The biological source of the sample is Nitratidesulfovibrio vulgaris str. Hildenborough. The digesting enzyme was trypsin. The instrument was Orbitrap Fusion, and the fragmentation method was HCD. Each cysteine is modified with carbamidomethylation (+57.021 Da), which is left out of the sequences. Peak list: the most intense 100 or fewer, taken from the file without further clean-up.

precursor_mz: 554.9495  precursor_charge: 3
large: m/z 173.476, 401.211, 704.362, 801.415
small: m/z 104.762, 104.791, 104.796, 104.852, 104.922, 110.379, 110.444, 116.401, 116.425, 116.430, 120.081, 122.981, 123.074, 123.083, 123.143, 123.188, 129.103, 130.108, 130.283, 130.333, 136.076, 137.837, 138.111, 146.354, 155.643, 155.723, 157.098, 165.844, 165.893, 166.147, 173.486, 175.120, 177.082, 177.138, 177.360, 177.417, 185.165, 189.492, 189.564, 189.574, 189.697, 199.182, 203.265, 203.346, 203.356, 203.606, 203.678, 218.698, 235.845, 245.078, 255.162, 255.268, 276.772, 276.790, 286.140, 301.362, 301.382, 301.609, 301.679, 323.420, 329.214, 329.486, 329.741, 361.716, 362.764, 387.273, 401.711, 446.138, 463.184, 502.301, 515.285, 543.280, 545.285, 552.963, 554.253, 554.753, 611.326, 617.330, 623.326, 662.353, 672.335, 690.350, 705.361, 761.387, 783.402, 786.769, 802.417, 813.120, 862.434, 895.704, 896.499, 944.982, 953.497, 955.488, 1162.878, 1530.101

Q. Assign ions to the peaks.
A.
y1 +R 175.120
y3 +LV 387.273
y4 +D 502.301
y5 +D 617.330
y6 +S 704.362
y7 +P 801.415
y7++ 401.211
b5 543.280
b6 +F 690.350
b7 +A 761.387
b8 +T 862.434
y7-H2O 783.402
y9-H2O 955.488
b6-H2O 672.335
a5 515.285
a6 662.353
int. DE 245.078
int. VAD 286.140
int. ADEF 463.184
imm(F) 120.081
y7++ M+1 401.711
y6 M+1 705.361
y7 M+1 802.417

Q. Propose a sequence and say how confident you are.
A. KVADEFATPSDDLVR
Probability correct: 0.99

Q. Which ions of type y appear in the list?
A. y1, y3, y4, y5, y6 and y7.

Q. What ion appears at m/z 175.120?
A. m/z 175.120 represents y1, namely the last residue (R), charge 1+.

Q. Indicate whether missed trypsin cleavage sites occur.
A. Count: 1. Location: after K1.

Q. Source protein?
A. Restriction endonuclease type I HsdR N-terminal domain-containing protein (DVU_2837, Q727L8), residues 179 to 193.